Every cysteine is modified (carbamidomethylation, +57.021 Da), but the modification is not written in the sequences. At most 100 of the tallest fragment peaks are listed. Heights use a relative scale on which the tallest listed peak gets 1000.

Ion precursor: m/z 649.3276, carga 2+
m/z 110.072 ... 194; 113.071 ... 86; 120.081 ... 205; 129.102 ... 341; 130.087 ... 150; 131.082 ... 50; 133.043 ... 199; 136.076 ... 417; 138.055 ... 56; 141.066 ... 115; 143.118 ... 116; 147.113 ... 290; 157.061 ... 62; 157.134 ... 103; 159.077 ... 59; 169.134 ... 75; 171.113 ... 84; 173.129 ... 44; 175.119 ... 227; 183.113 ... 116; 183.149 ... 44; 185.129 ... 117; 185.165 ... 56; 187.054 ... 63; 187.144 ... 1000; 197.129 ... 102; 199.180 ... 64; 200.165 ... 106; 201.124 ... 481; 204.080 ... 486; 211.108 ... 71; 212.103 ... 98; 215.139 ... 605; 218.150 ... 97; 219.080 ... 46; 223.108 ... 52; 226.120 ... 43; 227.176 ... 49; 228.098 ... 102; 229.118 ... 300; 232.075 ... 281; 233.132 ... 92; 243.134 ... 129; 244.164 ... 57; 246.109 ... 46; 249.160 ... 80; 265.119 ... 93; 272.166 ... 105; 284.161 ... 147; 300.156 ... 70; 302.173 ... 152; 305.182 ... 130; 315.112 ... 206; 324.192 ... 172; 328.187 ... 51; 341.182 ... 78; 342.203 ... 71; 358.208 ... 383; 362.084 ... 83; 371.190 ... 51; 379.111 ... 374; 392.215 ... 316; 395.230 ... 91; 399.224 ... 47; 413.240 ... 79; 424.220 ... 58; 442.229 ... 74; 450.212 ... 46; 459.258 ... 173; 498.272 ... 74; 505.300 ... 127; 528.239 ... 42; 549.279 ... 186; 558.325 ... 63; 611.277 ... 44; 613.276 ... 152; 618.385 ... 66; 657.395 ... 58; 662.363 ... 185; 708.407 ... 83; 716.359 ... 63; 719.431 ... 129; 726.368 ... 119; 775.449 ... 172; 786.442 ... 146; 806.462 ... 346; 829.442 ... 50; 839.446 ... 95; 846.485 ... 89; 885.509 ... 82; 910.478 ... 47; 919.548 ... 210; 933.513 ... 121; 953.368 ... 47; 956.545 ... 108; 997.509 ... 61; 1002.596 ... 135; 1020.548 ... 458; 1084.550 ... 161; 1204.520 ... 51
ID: CAM(+15.99)LSTLISSAK
Probability correct: 0.99
Alternative assignments: none
Theoretical neutral mass: 1296.6418 Da
Error: -0.9 ppm
Intensity explained: 32%
Cleavages seen: 10 of 11
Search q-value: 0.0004
Species: Spodoptera frugiperda
Residues the ladder does not order: C1-A2
Peak assignments:
* 129.102 = y1-18
* 130.087 = y1-17
* 133.043 = a1
* 147.113 = y1
* 201.124 = y2-17
* 204.080 = a2
* 218.150 = y2
* 228.098 = internal-SSA-18
* 232.075 = b2
* 246.109 = internal-SSA
* 284.161 = internal-LST-18
* 302.173 = internal-LST
* 305.182 = y3
* 315.112 = b3-64
* 379.111 = b3
* 392.215 = y4
* 505.300 = y5
* 618.385 = y6
* 719.431 = y7
* 806.462 = y8
* 919.548 = y9

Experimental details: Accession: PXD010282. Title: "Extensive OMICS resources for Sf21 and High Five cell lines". Species listed for the study: Spodoptera frugiperda and Trichoplusia ni. Conditions of this sample: strain: Sf21; material: cells; extract: tryptic peptides, high pH reversed-phase prefractionated; method: MaxQuant Andromeda peak list, HCD FTMS. Enzyme used for proteolysis: trypsin. These are deconvoluted peaks, so an ion of higher charge, the precursor included, can appear at its 1+ m/z.